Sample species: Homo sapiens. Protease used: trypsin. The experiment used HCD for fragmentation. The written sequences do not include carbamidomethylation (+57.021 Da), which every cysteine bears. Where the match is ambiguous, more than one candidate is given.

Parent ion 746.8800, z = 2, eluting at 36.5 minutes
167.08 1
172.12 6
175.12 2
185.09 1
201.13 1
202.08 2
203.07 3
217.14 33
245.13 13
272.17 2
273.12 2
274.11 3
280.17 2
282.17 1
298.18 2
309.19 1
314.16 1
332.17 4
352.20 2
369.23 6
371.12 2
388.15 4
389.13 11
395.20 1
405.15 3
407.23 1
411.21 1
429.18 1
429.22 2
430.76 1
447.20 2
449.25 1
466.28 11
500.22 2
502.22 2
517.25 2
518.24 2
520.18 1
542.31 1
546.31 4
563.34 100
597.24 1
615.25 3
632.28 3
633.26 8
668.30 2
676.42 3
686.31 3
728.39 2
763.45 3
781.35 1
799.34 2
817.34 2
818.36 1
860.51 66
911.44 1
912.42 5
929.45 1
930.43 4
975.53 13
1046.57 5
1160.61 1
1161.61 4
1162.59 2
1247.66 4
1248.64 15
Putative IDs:
1) MISN(+0.98)ADPSIPPPPR (confidence 99%)
Mods: deamidation on N4
Monoisotopic mass: 1491.7392 Da
Mass error: +4.2 ppm
Intensity explained: 86%
Protein match: Epidermal growth factor receptor kinase substrate 8 (EPS8, Q12929)
Protein's organism: Homo sapiens
Order not shown by the fragments: M1-I2
Fragment ions: 175.12: y1; 272.17: y2; 369.23: y3; 466.28: y4; 563.34: y5; 676.42: y6; 763.45: y7; 860.51: y8; 430.76: y8(2+); 975.53: y9; 1046.57: y10; 1161.61: y11; 1248.64: y12; 245.13: b2; 332.17: b3; 447.20: b4; 518.24: b5; 633.26: b6; 817.34: b8; 930.43: b9; 352.20: y3-17; 449.25: y4-17; 546.31: y5-17; 314.16: b3-18; 429.18: b4-18; 500.22: b5-18; 615.25: b6-18; 799.34: b8-18; 912.42: b9-18; 217.14: a2; 167.08: PS-18 internal; 185.09: PS internal; 201.13: IS internal; 203.07: SN(+0.98) internal; 274.11: SN(+0.98)A internal; 280.17: PSI-18 internal; 298.18: PSI internal; 389.13: SN(+0.98)AD internal